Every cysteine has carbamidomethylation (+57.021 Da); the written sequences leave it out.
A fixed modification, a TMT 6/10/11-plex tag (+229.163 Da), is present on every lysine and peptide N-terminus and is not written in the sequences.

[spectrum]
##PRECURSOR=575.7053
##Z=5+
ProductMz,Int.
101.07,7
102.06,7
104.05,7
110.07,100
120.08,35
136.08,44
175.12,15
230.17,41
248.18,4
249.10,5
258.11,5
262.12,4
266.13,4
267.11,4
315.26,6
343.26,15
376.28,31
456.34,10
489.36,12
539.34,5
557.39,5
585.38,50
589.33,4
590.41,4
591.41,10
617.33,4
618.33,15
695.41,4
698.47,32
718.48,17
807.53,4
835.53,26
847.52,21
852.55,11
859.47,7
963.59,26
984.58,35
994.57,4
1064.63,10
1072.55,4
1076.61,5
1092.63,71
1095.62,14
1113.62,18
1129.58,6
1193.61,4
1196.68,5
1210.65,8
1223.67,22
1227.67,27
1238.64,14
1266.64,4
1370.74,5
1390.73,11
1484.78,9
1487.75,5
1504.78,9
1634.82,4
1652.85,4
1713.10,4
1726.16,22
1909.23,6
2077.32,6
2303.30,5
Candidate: IIEIHQEMFNYNEHEVSKR - 99%
Modifications: only the fixed ones
Formula: C122[13C]8H202N32[15N]2O37S
Calculated mass: 2873.4900 Da
Mass error: +0.0 ppm
Backbone bonds with an ion: 16 of 18
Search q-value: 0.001
Protein match: Pre-mRNA-processing factor 39 (PRPF39, Q86UA1)
Measured neutral mass: 2873.490 Da
Annotation:
ion	m/z
immonium Q	101.07
immonium E	102.06
immonium M	104.05
immonium H	110.07
immonium F	120.08
immonium Y	136.08
y1	175.12
intact tag	230.17
int(EH-H2O)	249.10
int(QE)	258.11
int(FN)	262.12
int(HQ)	266.13
int(EH)	267.11
a1	315.26
b1	343.26
b2	456.34
a3	557.39
b3	585.38
b4	698.47
y4	718.48
a5	807.53
b5	835.53
y5	847.52
b6	963.59
y6	984.58
a7	1064.63
b7	1092.63
y7-H2O	1095.62
y7	1113.62
y8-NH3	1210.65
b8	1223.67
y8	1227.67
y18++	1266.64
b9	1370.74
y9	1390.73
b10	1484.78
y10-NH3	1487.75
y10	1504.78
y11-NH3	1634.82

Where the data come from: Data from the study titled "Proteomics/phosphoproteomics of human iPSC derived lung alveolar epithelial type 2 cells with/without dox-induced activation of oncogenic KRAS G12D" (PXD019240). Sample: Homo sapiens. Recorded for this sample: strain: iPSC line with NKX2-1 GFP and SFTPC tdTomato reporters; material: iPSC-derived alveolar epithelial type 2 cells; genotype: doxycycline-inducible KRAS G12D in AAVS1; extract: whole proteome; tmt mix: doxycycline vs vehicle. The proteins were cleaved with trypsin. Analysis was carried out on Q Exactive HF-X. The peak lists were processed by MaxQuant, which moves fragments of known charge to their 1+ m/z.